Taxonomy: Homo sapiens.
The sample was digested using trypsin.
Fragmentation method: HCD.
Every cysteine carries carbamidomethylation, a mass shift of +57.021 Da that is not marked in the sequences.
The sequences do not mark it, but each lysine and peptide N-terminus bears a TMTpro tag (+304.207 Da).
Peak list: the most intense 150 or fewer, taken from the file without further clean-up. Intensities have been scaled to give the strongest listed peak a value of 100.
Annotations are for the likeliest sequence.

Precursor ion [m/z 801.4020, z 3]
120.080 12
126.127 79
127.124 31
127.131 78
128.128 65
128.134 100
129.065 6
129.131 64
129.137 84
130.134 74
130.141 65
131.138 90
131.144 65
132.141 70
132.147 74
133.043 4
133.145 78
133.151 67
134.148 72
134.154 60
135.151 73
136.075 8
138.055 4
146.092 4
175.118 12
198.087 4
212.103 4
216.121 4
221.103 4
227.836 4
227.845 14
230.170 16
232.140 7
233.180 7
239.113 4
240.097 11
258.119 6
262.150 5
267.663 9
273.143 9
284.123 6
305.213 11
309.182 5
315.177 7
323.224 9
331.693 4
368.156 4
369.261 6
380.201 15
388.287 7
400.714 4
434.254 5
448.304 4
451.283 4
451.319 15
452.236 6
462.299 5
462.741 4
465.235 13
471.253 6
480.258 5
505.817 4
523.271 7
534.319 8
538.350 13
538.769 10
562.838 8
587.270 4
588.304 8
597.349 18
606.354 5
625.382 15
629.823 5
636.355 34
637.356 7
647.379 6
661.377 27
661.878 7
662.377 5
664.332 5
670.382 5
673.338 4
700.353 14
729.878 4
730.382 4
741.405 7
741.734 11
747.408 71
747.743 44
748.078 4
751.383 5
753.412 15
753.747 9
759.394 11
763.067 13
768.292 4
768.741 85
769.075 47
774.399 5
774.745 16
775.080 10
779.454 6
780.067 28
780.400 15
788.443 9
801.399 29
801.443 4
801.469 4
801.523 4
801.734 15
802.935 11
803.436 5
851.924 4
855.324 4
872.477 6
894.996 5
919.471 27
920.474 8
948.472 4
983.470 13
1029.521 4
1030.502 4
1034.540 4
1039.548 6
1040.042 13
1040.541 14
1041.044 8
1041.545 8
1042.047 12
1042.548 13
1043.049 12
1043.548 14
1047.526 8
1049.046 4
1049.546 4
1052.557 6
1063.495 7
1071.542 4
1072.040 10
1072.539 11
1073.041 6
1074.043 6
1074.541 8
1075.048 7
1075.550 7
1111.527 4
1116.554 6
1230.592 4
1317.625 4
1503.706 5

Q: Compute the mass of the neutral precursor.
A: The calculation (m/z − 1.00728) × 3 returns 2401.184 Da.

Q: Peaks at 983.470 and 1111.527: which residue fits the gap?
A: It works out to 128.057, which fits glutamine (Q) (residue mass 128.059).

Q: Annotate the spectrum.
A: 128.134 reporter; 131.138 reporter; 768.741 parent-H3PO4+++; 129.137 reporter; 126.127 reporter; 127.131 reporter; 133.145 reporter; 132.147 reporter; 130.134 reporter; 135.151 reporter; 134.148 reporter; 132.141 reporter; 133.151 reporter; 128.128 reporter; 130.141 reporter; 131.144 reporter; 129.131 reporter; 134.154 reporter; 769.075 parent-H3PO4+++ isotope; 636.355 y6-CH4SO; 127.124 reporter; 801.399 parent+++; 780.067 parent-CH4SO+++; 661.377 b6-H3PO4++; 919.471 y9-CH4SO; 597.349 b5-H3PO4++; 780.400 parent-CH4SO+++ isotope; 700.353 y6; 983.470 y9; 175.118 y1; 305.213 intact tag; 1047.526 y10-CH4SO; 920.474 y9-CH4SO isotope; 562.838 b4++; 523.271 y5-CH4SO; 232.140 y2; 661.878 b6-H3PO4++ isotope; 315.177 y3-CH4SO; 637.356 y6-CH4SO isotope; 452.236 y4-CH4SO; 284.123 internal-PAD; 369.261 b1++; 894.996 b11-H3PO4++; 462.299 b2++; 751.383 y7-CH4SO; 662.377 b6-H3PO4++ 2nd isotope; 587.270 y5; 851.924 b9++; 505.817 b3++; 1111.527 y10

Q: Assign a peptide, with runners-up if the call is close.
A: KWSNS[+79.9663]QPADLAHM[+15.9949]GR
Confidence: very strong, 99%

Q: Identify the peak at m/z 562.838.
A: At m/z 562.838: b4++, corresponding to the first 4 residues (KWSN), charge 2+.

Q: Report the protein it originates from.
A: SH2 domain-containing protein 3A (SH2D3A, Q9BRG2), residues 143 to 157.